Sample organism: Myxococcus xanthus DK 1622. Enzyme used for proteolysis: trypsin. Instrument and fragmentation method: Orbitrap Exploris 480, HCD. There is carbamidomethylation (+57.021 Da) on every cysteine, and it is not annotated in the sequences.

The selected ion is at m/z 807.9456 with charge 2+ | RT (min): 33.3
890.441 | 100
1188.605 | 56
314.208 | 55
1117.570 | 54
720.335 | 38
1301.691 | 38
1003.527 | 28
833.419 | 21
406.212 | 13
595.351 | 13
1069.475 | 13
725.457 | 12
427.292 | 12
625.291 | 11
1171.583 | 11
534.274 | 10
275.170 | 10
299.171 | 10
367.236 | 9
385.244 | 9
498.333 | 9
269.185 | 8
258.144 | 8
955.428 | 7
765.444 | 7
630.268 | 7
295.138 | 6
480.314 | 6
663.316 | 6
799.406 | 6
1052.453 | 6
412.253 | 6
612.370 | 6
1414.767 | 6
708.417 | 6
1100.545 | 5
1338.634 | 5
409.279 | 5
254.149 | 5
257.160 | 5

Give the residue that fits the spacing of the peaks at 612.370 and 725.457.
Gap 113.087: leucine or isoleucine (L/I), residue mass 113.084.

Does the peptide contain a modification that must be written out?
No modifications to list.

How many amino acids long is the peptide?
15 residues.

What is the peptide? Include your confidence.
SLILANLGLGEQMQK, probability 0.99

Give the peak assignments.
{"y2-H2O": 257.160, "y2-NH3": 258.144, "y2": 275.170, "internal LAN": 299.171, "b3": 314.208, "y3": 406.212, "b4-H2O": 409.279, "internal ILAN": 412.253, "b4": 427.292, "b5-H2O": 480.314, "b5": 498.333, "y4": 534.274, "b6-NH3": 595.351, "b6": 612.370, "y5": 663.316, "y6": 720.335, "b7": 725.457, "b8-NH3": 765.444, "y7": 833.419, "y8": 890.441, "y9": 1003.527, "y10-NH3": 1100.545, "y10": 1117.570, "y11-NH3": 1171.583, "y11": 1188.605, "y12": 1301.691, "y13": 1414.767}

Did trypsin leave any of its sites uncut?
There are none.

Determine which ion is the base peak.
The peak at m/z 890.441 is assigned to y8, which represents the last 8 residues (GLGEQMQK), charge 1+.

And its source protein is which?
Thioredoxin (MXAN_2256, Q1DA46), residues 510 to 524.